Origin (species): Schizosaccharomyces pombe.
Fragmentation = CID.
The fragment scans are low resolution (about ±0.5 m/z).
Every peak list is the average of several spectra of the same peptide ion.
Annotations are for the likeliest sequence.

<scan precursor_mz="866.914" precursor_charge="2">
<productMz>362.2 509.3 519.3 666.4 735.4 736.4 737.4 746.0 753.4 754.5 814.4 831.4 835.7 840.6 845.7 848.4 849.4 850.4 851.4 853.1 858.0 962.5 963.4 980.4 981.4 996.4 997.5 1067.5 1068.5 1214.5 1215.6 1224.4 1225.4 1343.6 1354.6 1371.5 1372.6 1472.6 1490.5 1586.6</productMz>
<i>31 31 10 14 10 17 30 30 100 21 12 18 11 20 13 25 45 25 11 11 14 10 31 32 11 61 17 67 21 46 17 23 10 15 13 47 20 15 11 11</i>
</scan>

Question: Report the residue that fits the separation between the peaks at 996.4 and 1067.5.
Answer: A gap of 71.1 fits alanine (A), residue mass 71.0.

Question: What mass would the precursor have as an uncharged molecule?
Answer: 1731.813 Da, which is the difference m/z − 1.00728 multiplied by 2.

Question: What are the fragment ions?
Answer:
ion	m/z
y(4)	509.3
y(6) +PF	753.4
y(8) +EN	996.4
y(9) +A	1067.5
y(10) +F	1214.5
y(11) +E	1343.6
y(12)²⁺ +F	746.0
b(4)	519.3
b(5) +F	666.4
b(6) +A	737.4
b(8) +EN	980.4
b(10) +PF	1224.4
b(11) +F	1371.5
b(12) +T	1472.6
b(13) +N	1586.6
y(6)-H2O	735.4
y(6)-NH3	736.4
b(7)-H2O	848.4
b(8)-NH3	963.4
b(11)-NH3	1354.6
y(3) or a(3)	362.2
precursor-H2O²⁺	858.0
y(6)+i	754.5
b(8)+i	981.4
y(8)+i	997.5
y(9)+i	1068.5
y(10)+i	1215.6
b(10)+i	1225.4
b(11)+i	1372.6

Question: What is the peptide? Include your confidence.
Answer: LEFEFAENPFFTNK
Confidence in the match: very high, 99%

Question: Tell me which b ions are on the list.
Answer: b4, b5, b6, b8, b10, b11, b12 and b13.

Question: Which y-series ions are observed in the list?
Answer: y4, y6, y8, y9, y10, y11 and y12.

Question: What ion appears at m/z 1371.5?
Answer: The annotation at m/z 1371.5 is b(11), which stands for the first 11 residues (LEFEFAENPFF), charge 1+.